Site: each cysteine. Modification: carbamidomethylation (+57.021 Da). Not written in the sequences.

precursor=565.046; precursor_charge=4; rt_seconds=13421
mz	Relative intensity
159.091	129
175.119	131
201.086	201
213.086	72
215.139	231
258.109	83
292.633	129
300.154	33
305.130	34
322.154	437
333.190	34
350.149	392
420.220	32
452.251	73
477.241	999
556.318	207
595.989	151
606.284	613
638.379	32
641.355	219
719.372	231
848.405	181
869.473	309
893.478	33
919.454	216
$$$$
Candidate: AKAALDALDVAEGLAELEGSSAR (confidence 0.90)
Mods: none | Matched intensity: 63% | Source protein: Ribonucleoside-diphosphate reductase subunit beta (nrdB, Q88NN0) | Precursor neutral mass: 2256.155 Da
Peak assignments:
mz,ion
175.119,y1
201.086,internal AE
258.109,internal AEG
300.154,internal ALD
333.190,y3
420.220,y4
477.241,y5
606.284,y6
641.355,b7
719.372,y7
848.405,y8
869.473,b9
919.454,y9

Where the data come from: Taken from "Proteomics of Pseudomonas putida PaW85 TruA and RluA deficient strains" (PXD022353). Source organism: Pseudomonas putida KT2440. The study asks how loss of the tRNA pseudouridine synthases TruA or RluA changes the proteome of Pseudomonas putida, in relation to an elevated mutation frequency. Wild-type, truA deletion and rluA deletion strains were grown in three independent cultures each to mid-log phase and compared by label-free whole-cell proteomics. The sample: strain: PaW85 (KT2440 isogenic); material: whole cells; genotype: truA deletion; medium: M9 glucose + casamino acids; time: mid-log phase. Proteins were subjected to digestion with trypsin. Which instrument? LTQ Orbitrap XL.